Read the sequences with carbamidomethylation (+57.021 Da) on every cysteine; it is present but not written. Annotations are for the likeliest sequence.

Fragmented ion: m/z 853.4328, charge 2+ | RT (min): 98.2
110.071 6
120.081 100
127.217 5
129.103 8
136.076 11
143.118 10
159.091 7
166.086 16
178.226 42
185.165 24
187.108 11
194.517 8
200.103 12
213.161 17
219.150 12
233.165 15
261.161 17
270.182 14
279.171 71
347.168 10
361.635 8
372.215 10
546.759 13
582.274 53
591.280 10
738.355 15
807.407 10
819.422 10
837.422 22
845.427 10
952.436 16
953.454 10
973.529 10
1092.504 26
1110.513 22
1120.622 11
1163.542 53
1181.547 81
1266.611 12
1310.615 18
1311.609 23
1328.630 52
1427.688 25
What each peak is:
120.08: Imm-F
136.08: Imm-Y
166.09: y1
185.17: internal VI-CO
213.16: internal VI
233.17: a2
261.16: b2
279.17: y2
738.36: b6
837.42: b7
952.44: b8
1092.50: b10-H2O
1110.51: b10
1163.54: b11-H2O
1181.55: b11
1310.62: b12-H2O
1311.61: b12-NH3
1328.63: b12
1427.69: b13
Best match: FLYGEQVDGTAFVIF
Certainty: 99%
Also possible: n/a
Elemental formula: C83H116N16O23 | Precursor mass error: +6.5 ppm | Bond coverage: 9 of 14 | Protein match: Complement C3 (C3, Q2UVX4) | Protein positions: 258-272 | Neutral mass: 1704.851 Da | Specificity: one end was not made by the enzyme | Order taken from the database: F1-L2, Y3-Q6, G9-T10

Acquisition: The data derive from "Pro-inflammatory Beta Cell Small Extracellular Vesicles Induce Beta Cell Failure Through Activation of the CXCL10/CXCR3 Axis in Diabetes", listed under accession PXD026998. The specimen is from Mus musculus. Experimental condition: strain: MIN6; material: small extracellular vesicles from beta cells. Proteolysis was carried out with trypsin. Instrument = Orbitrap Fusion Lumos; fragmentation = HCD.